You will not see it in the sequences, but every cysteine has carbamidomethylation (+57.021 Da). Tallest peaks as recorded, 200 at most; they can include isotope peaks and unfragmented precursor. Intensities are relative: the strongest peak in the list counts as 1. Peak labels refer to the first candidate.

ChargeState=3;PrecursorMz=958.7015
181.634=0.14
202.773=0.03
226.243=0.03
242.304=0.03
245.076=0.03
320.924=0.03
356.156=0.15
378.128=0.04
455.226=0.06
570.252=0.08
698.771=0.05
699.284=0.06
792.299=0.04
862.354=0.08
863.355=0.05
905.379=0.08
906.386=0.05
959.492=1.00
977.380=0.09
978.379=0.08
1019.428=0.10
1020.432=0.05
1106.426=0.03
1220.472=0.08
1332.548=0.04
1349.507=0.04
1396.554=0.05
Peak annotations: 356.156 [y3], 455.226 [y4], 570.252 [y5], 699.284 [y6], 862.354 [y7], 977.380 [y8], 1106.426 [y9], 1220.472 [y10], 1349.507 [y11], 792.299 [b7], 905.379 [b8], 1019.428 [b9], 1396.554 [b12], 698.771 [b12^2], 1332.548 [b12-64], 245.076 [int(DE)], 378.128 [int(FDD)], 863.355 [y7 isotope], 906.386 [b8 isotope], 978.379 [y8 isotope], 1020.432 [b9 isotope]
Best match: AM(ox)GDHTYLNFDDEENEDYEDVHAE
ID confidence: very strong, 99%
Share of listed intensity explained: 51%; Bond coverage: 13 of 23; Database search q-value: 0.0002; Source protein: Phospholipid-transporting ATPase accessory subunit CDC50 (CDC50, P25656); Protein positions: 360-383; Residues the ladder does not order: A1-Y7, F10-D12, H22-E24

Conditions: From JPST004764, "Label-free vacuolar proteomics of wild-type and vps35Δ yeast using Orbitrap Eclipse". The sample was obtained from Saccharomyces cerevisiae. Cleavage enzyme: trypsin. Instrument and fragmentation method: Orbitrap Eclipse, HCD.